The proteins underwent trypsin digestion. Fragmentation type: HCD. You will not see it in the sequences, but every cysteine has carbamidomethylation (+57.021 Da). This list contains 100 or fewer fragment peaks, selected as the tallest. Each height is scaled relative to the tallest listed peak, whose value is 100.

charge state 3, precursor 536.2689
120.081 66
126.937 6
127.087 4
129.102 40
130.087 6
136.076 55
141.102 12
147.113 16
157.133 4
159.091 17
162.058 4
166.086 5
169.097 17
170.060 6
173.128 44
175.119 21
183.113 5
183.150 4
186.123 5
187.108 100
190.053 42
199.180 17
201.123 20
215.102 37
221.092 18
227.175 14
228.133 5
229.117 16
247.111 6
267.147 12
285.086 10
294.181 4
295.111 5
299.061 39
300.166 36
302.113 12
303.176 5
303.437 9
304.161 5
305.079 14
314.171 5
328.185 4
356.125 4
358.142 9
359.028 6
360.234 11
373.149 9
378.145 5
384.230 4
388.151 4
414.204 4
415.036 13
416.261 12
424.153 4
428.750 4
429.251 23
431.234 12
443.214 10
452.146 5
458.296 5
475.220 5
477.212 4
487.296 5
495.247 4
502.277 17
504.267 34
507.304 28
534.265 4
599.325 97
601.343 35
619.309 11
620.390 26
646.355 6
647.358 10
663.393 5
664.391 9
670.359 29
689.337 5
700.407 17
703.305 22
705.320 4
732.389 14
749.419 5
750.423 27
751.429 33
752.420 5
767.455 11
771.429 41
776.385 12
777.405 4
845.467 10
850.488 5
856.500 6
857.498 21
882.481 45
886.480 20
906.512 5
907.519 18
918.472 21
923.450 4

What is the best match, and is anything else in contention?
1. DVVEVM(ox)FTAPAQGAR	confident, 99%

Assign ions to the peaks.
m/z 175.12: y_1+ +R
m/z 303.18: y_3+ +GA
m/z 431.23: y_4+ +Q
m/z 502.28: y_5+ +A
m/z 599.33: y_6+ +P
m/z 300.17: y_6++
m/z 670.36: y_7+ +A
m/z 918.47: y_9+ +FT
m/z 215.10: b_2+ +DV
m/z 314.17: b_3+ +V
m/z 443.21: b_4+ +E
m/z 414.20: y_4-NH3+
m/z 187.11: a_2+
m/z 328.19: internal VVE
m/z 475.22: internal VEVM(ox)
m/z 120.08: Imm-F

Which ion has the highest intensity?
At m/z 187.108: a_2+, corresponding to the first 2 residues (DV), charge 1+, minus CO.

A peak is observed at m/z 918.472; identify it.
The peak at m/z 918.472 is assigned to y_9+, which represents the last 9 residues (FTAPAQGAR), charge 1+.

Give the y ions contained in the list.
y1, y3, y4, y5, y6, y7 and y9.